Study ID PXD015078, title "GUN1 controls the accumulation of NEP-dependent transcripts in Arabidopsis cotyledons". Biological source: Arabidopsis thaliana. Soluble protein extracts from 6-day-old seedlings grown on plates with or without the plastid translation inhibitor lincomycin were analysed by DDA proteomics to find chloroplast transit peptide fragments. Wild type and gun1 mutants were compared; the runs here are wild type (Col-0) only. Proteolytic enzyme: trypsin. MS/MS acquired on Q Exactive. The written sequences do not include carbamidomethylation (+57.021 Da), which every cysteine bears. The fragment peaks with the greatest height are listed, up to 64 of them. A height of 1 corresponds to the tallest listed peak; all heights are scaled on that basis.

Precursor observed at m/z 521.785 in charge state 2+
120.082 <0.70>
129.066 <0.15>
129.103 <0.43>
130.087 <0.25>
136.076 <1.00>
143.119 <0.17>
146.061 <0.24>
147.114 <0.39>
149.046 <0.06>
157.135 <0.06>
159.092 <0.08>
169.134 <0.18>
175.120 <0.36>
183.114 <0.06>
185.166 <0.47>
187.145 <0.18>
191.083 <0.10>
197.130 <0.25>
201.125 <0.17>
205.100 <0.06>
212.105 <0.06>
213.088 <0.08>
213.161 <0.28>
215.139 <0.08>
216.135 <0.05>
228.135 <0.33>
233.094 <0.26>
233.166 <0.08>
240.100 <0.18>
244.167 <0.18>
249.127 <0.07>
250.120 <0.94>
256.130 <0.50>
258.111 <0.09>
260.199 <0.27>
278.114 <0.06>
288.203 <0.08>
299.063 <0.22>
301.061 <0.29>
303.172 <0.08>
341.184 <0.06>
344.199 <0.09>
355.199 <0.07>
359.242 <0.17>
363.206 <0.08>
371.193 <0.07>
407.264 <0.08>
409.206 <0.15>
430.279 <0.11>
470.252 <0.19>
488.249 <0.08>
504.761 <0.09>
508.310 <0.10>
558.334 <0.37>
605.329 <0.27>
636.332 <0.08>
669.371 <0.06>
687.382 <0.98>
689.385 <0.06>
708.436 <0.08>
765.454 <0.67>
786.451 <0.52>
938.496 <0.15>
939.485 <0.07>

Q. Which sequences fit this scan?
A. NYGSLTFLK
Conf.: 99%

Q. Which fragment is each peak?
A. 120.08 -> F immonium, 129.10 -> y1-H2O, 130.09 -> y1-NH3, 136.08 -> Y immonium, 147.11 -> y1, 250.12 -> a2, 260.20 -> y2, 278.11 -> b2, 407.26 -> y3, 508.31 -> y4, 708.44 -> y6, 765.45 -> y7